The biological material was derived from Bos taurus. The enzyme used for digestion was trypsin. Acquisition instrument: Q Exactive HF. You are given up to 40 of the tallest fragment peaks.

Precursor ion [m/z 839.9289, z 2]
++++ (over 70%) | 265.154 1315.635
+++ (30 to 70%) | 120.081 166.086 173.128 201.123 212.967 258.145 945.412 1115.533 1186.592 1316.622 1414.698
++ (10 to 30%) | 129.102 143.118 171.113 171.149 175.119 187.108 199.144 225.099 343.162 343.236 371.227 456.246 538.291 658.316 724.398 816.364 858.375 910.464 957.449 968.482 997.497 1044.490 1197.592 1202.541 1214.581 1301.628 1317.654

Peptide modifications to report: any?
Modifications to report: none.

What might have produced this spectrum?
SLGISPFHEFAEVVF [99%]

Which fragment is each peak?
120.08: F immonium | 143.12: int. LG-CO | 166.09: y(1) | 171.11: int. LG | 171.15: int. VV-CO | 173.13: a(2) | 199.14: int. VV | 201.12: b(2) | 258.15: b(3) | 265.15: y(2) | 343.24: a(4) | 371.23: b(4) | 658.32: b(12)(2+) | 968.48: b(9) | 1186.59: b(11) | 1315.64: b(12) | 1414.70: b(13)

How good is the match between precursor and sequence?
Theoretical m/z = 839.9274, thus error = +1.8 ppm.

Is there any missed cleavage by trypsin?
No missed cleavages.

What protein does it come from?
Transthyretin (TTR, O46375), residues 101 to 115.

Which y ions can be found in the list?
y1 and y2.